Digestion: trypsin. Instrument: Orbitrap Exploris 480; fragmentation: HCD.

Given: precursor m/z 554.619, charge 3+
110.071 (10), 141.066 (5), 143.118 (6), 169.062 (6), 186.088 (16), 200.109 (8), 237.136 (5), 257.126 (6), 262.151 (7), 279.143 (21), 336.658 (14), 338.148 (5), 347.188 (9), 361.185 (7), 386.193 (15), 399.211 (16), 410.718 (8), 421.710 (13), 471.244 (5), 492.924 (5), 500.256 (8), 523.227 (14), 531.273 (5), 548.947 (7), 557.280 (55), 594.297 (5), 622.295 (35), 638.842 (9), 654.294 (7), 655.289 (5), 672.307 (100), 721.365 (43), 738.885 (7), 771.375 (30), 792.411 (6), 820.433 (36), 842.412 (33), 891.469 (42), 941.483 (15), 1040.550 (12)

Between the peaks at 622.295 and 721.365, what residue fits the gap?
gap=99.070; residue=valine (V); residue mass=99.068

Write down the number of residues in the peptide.
16 residues.

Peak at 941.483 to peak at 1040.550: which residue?
The two peaks differ by 99.067; this matches valine (V), residue mass 99.068.

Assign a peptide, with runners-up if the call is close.
ANAEHVVVAVDGTHSR (very high)

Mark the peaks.
imm(H) = 110.071 | b2-17 = 169.062 | b2 = 186.088 | y3^2 = 200.109 | int HV = 237.136 | b3 = 257.126 | y2 = 262.151 | y5^2 = 279.143 | y6^2 = 336.658 | int AEH = 338.148 | b7^2 = 361.185 | y7^2 = 386.193 | y3 = 399.211 | b8^2 = 410.718 | y8^2 = 421.710 | y9^2 = 471.244 | y14^3 = 492.924 | y4 = 500.256 | b5 = 523.227 | prec-17^3 = 548.947 | y5 = 557.280 | a6 = 594.297 | b6 = 622.295 | y12^2 = 638.842 | y6-18 = 654.294 | y6 = 672.307 | b7 = 721.365 | y14^2 = 738.885 | y7 = 771.375 | b8 = 820.433 | y8 = 842.412 | b9 = 891.469 | y9 = 941.483 | y10 = 1040.550